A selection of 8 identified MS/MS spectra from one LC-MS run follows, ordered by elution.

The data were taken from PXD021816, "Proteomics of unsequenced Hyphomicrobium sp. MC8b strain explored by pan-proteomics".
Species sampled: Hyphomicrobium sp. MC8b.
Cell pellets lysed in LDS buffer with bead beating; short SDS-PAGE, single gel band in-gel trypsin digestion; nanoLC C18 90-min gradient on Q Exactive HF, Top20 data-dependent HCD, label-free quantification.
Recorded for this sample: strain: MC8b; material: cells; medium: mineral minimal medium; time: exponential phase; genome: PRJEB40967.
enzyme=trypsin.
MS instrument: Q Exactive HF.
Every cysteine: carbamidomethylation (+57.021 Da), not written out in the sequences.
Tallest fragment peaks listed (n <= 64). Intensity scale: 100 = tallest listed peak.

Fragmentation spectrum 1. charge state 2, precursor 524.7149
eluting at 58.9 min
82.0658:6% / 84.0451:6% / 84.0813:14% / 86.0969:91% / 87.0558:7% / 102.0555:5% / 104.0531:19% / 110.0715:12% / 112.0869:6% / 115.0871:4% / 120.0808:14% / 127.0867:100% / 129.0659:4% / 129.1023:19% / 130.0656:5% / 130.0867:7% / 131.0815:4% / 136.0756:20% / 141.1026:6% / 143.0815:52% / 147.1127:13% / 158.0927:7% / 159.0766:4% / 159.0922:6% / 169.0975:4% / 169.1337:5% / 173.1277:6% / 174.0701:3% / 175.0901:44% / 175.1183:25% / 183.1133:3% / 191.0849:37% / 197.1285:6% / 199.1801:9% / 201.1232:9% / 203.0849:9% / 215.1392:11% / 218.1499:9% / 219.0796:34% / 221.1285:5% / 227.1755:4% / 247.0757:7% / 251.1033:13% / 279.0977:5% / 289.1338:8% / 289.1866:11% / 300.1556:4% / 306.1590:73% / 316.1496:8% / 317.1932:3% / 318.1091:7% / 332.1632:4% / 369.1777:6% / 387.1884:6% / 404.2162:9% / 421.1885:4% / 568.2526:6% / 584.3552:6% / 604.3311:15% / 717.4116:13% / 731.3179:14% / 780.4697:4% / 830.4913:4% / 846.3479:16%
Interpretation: AMDYFDMR
P(correct): 0.99
Ion assignments: 175.1183: y_1; 306.1590: y_2; 421.1885: y_3; 568.2526: y_4; 731.3179: y_5; 846.3479: y_6; 203.0849: b_2; 318.1091: b_3; 158.0927: y_1-NH3; 289.1338: y_2-NH3; 175.0901: a_2; 104.0531: M immonium; 112.0869: R-NH3 immonium; 120.0808: F immonium; 136.0756: Y immonium

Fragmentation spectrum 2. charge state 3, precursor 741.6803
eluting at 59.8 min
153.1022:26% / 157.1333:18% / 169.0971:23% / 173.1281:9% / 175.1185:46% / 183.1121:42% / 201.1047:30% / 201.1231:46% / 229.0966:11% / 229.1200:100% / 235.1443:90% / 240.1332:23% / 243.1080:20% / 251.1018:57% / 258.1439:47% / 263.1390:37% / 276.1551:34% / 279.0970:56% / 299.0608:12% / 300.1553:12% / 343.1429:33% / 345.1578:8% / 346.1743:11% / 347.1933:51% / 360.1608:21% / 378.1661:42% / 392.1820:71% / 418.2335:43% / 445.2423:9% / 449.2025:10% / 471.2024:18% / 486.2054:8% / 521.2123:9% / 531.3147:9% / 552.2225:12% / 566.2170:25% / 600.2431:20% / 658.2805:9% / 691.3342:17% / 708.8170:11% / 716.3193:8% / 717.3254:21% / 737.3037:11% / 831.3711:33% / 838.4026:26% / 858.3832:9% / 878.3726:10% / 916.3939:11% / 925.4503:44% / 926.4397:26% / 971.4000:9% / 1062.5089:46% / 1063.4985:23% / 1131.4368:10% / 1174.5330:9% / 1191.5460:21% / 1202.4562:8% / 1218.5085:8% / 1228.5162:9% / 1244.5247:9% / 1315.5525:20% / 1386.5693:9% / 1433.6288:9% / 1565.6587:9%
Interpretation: LDYVAPMNQEHSFCLAAEK
P(correct): 0.99
Ion assignments: 276.1551: y_2; 347.1933: y_3; 418.2335: y_4; 531.3147: y_5; 691.3342: y_6; 346.1743: y_6(2+); 838.4026: y_7; 925.4503: y_8; 1062.5089: y_9; 1191.5460: y_10; 1433.6288: y_12; 717.3254: y_12(2+); 831.3711: y_14(2+); 229.1200: b_2; 392.1820: b_3; 258.1439: y_2-H2O; 201.1047: y_4-NH3(2+); 1174.5330: y_10-NH3; 708.8170: y_12-NH3(2+); 858.3832: y_15-NH3(2+); 201.1231: a_2; 169.0971: AP internal; 235.1443: YV-CO internal; 243.1080: NQ internal; 251.1018: DY-CO internal; 263.1390: YV internal; 279.0970: DY internal; 343.1429: PMN internal; 345.1578: CLA internal; 378.1661: DYV internal; 449.2025: DYVA internal; 471.2024: PMNQ internal; 600.2431: PMNQE internal; 737.3037: PMNQEH internal

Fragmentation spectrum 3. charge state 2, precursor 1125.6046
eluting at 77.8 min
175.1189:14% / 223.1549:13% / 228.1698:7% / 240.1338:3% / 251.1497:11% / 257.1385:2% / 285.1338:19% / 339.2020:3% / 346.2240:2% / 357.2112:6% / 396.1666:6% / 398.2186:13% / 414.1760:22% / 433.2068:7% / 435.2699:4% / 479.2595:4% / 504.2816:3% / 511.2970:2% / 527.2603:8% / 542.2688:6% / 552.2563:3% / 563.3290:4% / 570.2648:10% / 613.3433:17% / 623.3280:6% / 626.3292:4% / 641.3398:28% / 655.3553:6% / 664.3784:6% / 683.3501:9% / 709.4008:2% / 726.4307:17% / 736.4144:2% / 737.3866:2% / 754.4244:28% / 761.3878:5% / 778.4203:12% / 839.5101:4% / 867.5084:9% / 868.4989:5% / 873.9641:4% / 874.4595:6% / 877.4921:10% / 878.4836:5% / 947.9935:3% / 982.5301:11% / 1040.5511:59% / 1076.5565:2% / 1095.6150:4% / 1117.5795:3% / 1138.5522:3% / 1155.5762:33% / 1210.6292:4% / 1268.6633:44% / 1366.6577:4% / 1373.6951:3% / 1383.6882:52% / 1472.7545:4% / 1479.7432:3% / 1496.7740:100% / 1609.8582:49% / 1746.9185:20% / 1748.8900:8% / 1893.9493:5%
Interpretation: VKEFHILDIDYVNTGAFIR
P(correct): 0.99
Ion assignments: 175.1189: y_1; 435.2699: y_3; 563.3290: y_5; 664.3784: y_6; 778.4203: y_7; 877.4921: y_8; 1040.5511: y_9; 1155.5762: y_10; 1268.6633: y_11; 1383.6882: y_12; 1496.7740: y_13; 1609.8582: y_14; 1746.9185: y_15; 873.9641: y_15(2+); 228.1698: b_2; 357.2112: b_3; 504.2816: b_4; 641.3398: b_5; 754.4244: b_6; 867.5084: b_7; 982.5301: b_8; 1095.6150: b_9; 1373.6951: b_11; 761.3878: y_7-NH3; 1138.5522: y_10-NH3; 1366.6577: y_12-NH3; 683.3501: y_12-H2O(2+); 1479.7432: y_13-NH3; 339.2020: b_3-H2O; 623.3280: b_5-H2O; 736.4144: b_6-H2O; 613.3433: a_5; 726.4307: a_6; 839.5101: a_7; 223.1549: HI-CO internal; 251.1497: HI internal; 257.1385: FH-CO internal; 285.1338: FH internal; 396.1666: EFH-H2O internal; 398.2186: FHI internal; 414.1760: EFH internal; 479.2595: HILD internal; 527.2603: EFHI internal; 542.2688: KEFH internal; 874.4595: y_15(2+) M+1

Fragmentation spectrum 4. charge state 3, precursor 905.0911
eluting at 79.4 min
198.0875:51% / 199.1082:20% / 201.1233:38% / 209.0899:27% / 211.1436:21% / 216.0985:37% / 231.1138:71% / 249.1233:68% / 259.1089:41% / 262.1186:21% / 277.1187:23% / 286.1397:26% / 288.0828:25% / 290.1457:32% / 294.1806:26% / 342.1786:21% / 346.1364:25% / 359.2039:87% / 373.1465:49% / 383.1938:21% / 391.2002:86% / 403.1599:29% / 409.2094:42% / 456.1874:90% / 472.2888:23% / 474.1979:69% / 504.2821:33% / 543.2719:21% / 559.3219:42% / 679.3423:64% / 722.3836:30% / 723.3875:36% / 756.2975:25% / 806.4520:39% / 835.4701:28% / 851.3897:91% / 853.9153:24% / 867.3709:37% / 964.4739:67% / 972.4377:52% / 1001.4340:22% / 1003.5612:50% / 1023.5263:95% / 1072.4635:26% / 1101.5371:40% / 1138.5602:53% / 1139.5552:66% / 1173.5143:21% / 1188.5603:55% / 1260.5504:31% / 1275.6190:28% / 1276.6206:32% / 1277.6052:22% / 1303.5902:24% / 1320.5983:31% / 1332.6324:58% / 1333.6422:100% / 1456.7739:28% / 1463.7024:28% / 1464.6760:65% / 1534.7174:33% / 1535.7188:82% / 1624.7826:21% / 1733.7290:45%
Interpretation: EPISLETPIGDEEDSHLGDFIEDR
P(correct): 0.90
Ion assignments: 290.1457: y_2; 679.3423: y_5; 851.3897: y_7; 964.4739: y_8; 1101.5371: y_9; 1188.5603: y_10; 1303.5902: y_11; 1733.7290: y_15; 867.3709: y_15(2+); 972.4377: y_17(2+); 209.0899: b_2-H2O; 409.2094: b_4-H2O; 199.1082: a_2; 286.1397: IGD internal; 383.1938: PIGD internal
Probable co-eluting peptide: EFNTIAVDDGIAMGHDGMLYSLPSR, charge 3, m/z 903.76; its peaks: 277.1187: b_2; 359.2039: y_3; 472.2888: y_4; 559.3219: y_5; 722.3836: y_6; 835.4701: y_7; 1023.5263: y_9; 1138.5602: y_10; 1275.6190: y_11; 1332.6324: y_12; 1534.7174: y_14

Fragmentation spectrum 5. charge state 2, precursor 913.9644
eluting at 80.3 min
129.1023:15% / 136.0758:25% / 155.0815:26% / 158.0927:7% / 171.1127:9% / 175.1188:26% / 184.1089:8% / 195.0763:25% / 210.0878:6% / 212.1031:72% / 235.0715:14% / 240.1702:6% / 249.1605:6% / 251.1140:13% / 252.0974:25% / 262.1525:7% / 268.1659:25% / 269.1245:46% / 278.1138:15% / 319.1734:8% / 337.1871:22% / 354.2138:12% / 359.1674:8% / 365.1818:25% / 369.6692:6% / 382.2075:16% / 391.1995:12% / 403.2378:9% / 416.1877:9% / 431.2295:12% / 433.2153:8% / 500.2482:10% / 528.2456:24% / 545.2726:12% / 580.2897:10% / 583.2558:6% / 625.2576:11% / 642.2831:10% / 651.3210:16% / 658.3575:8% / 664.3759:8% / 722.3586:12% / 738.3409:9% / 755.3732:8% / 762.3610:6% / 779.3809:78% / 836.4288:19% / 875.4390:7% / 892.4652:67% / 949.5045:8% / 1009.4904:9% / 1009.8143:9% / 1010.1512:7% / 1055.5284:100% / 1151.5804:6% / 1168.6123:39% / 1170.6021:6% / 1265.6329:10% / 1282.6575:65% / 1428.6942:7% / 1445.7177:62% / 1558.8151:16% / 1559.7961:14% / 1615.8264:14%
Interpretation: NPGLYNLYLGAAFNGSR
P(correct): 0.99
Ion assignments: 175.1188: y_1; 262.1525: y_2; 319.1734: y_3; 433.2153: y_4; 580.2897: y_5; 651.3210: y_6; 722.3586: y_7; 779.3809: y_8; 892.4652: y_9; 1055.5284: y_10; 1168.6123: y_11; 1282.6575: y_12; 1445.7177: y_13; 1558.8151: y_14; 1615.8264: y_15; 212.1031: b_2; 269.1245: b_3; 382.2075: b_4; 545.2726: b_5; 158.0927: y_1-NH3; 416.1877: y_4-NH3; 762.3610: y_8-NH3; 875.4390: y_9-NH3; 1151.5804: y_11-NH3; 1265.6329: y_12-NH3; 1428.6942: y_13-NH3; 195.0763: b_2-NH3; 251.1140: b_3-H2O; 252.0974: b_3-NH3; 365.1818: b_4-NH3; 528.2456: b_5-NH3; 642.2831: b_6-NH3; 755.3732: b_7-NH3; 184.1089: a_2; 354.2138: a_4; 155.0815: PG internal; 171.1127: GL internal; 268.1659: PGL internal; 278.1138: YN internal; 391.1995: LYN internal; 431.2295: PGLY internal; 658.3575: PGLYNL internal; 136.0758: Y immonium

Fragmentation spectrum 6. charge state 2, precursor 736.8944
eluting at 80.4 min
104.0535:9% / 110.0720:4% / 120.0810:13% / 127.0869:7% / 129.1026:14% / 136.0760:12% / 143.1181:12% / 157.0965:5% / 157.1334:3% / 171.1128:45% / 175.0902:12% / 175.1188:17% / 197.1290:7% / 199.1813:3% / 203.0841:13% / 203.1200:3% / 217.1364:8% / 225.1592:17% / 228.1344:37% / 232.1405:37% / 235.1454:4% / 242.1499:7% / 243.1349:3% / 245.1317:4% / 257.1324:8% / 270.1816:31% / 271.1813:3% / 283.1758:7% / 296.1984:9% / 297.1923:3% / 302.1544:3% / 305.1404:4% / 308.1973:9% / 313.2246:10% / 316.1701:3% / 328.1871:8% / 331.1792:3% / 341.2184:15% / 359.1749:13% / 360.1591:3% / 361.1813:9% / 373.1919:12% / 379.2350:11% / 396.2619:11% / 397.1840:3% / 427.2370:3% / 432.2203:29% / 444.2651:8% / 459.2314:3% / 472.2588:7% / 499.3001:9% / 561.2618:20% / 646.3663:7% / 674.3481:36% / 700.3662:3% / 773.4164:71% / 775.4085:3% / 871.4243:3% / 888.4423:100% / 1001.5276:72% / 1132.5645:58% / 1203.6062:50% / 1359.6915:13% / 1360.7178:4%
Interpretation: IGVAMIDVLEAEGR
P(correct): 0.99
Ion assignments: 175.1188: y_1; 232.1405: y_2; 361.1813: y_3; 432.2203: y_4; 561.2618: y_5; 674.3481: y_6; 773.4164: y_7; 888.4423: y_8; 1001.5276: y_9; 1132.5645: y_10; 1203.6062: y_11; 1359.6915: y_13; 171.1128: b_2; 270.1816: b_3; 341.2184: b_4; 472.2588: b_5; 700.3662: b_7; 143.1181: a_2; 313.2246: a_4; 444.2651: a_5; 129.1026: GV-CO internal; 157.0965: GV internal; 175.0902: AM-CO internal; 203.0841: AM internal; 217.1364: MI-CO internal; 228.1344: GVA internal; 243.1349: LE internal; 245.1317: MI internal; 302.1544: VAM internal; 316.1701: AMI internal; 328.1871: IDV internal; 359.1749: GVAM internal; 360.1591: MID internal; 104.0535: M immonium

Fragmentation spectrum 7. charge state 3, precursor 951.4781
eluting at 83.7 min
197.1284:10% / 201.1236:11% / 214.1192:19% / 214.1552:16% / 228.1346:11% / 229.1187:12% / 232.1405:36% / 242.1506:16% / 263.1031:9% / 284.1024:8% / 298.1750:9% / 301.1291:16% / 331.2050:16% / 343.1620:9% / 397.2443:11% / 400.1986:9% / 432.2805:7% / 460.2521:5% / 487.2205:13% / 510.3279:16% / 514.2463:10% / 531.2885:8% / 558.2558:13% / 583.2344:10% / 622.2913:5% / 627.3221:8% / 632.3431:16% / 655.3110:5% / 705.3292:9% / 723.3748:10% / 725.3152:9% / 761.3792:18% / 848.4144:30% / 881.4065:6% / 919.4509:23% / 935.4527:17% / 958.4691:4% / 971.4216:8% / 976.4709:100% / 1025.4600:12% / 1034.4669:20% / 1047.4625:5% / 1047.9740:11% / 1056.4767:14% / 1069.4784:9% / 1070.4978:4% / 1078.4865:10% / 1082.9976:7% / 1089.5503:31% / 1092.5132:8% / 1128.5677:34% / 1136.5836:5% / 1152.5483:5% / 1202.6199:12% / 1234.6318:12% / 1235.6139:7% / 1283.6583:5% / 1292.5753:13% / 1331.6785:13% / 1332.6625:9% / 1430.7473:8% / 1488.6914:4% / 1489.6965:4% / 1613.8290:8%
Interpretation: QLFDAFESKQDIVELLGASETAEGVR
P(correct): 0.99
Ion assignments: 331.2050: y_3; 460.2521: y_4; 531.2885: y_5; 632.3431: y_6; 761.3792: y_7; 848.4144: y_8; 919.4509: y_9; 976.4709: y_10; 1089.5503: y_11; 1331.6785: y_13; 1430.7473: y_14; 242.1506: b_2; 655.3110: b_11(2+); 958.4691: y_10-H2O; 487.2205: b_4-NH3; 558.2558: b_5-NH3; 705.3292: b_6-NH3; 1292.5753: b_11-NH3; 214.1552: a_2; 201.1236: DI-CO internal; 229.1187: DI internal; 263.1031: FD internal

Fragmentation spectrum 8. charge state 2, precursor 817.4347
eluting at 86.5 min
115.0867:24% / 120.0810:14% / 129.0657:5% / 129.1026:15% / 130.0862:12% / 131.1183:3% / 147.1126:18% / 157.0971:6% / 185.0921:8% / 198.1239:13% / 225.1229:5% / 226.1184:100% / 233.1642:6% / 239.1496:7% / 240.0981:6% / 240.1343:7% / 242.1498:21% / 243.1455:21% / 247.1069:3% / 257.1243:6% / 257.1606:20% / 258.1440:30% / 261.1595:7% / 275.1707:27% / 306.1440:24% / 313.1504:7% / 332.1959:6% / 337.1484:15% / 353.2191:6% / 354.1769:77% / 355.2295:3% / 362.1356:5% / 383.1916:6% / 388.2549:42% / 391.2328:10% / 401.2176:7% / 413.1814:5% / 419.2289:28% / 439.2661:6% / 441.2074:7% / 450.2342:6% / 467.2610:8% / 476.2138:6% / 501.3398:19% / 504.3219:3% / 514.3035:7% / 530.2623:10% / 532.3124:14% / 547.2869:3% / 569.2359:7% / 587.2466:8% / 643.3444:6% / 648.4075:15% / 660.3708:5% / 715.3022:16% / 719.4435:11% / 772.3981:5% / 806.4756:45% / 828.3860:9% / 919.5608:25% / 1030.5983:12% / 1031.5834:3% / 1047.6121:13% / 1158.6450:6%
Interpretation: [-17.0265]-QYSPQQISAFILQK
P(correct): 0.99
Ion assignments: 147.1126: y_1; 275.1707: y_2; 388.2549: y_3; 501.3398: y_4; 648.4075: y_5; 719.4435: y_6; 806.4756: y_7; 919.5608: y_8; 1047.6121: y_9; 362.1356: b_3; 587.2466: b_5; 715.3022: b_6; 828.3860: b_7; 129.1026: y_1-H2O; 130.0862: y_1-NH3; 257.1606: y_2-H2O; 258.1440: y_2-NH3; 1030.5983: y_9-NH3; 1158.6450: y_10-NH3; 569.2359: b_5-H2O; 247.1069: a_2; 306.1440: SAF internal; 313.1504: SPQ internal; 332.1959: AFI internal; 354.1769: PQQ internal; 419.2289: ISAF internal; 441.2074: SPQQ internal; 467.2610: PQQI internal; 476.2138: YSPQ internal; 120.0810: F immonium